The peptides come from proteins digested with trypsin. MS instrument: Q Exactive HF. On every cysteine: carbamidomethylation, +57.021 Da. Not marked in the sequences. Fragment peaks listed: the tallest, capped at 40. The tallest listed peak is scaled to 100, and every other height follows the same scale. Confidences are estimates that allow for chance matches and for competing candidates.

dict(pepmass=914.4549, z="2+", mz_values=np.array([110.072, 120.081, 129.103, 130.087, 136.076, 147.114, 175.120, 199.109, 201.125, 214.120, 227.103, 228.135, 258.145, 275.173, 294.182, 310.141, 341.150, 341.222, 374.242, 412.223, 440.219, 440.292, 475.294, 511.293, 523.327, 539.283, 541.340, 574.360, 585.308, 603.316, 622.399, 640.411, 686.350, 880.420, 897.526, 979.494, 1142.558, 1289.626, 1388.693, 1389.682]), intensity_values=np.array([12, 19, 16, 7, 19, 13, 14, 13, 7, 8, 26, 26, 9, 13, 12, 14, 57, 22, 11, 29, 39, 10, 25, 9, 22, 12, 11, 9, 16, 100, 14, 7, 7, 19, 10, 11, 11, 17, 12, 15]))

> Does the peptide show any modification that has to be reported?
No modification to report.

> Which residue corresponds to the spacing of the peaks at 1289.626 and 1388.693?
A gap of 99.067 fits valine (V), residue mass 99.068.

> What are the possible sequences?
PENVVFYVGGYPPDFK
Confidence in the match: 99%

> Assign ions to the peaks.
mz,ion
603.32,y_5
341.15,b_3
440.22,b_4
412.22,a_4
227.10,b_2
120.08,immonium F
136.08,immonium Y
880.42,y_8
1289.63,y_11
129.10,y_1-H2O
585.31,y_5-H2O
310.14,internal-PPD
199.11,a_2
147.11,y_1
539.28,b_5
1388.69,y_12
294.18,y_2
1142.56,y_10
979.49,y_9
511.29,a_5
214.12,internal-NV
686.35,b_6
130.09,y_1-NH3

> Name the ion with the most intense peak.
m/z 603.316 = y_5; the last 5 residues (PPDFK), charge 1+.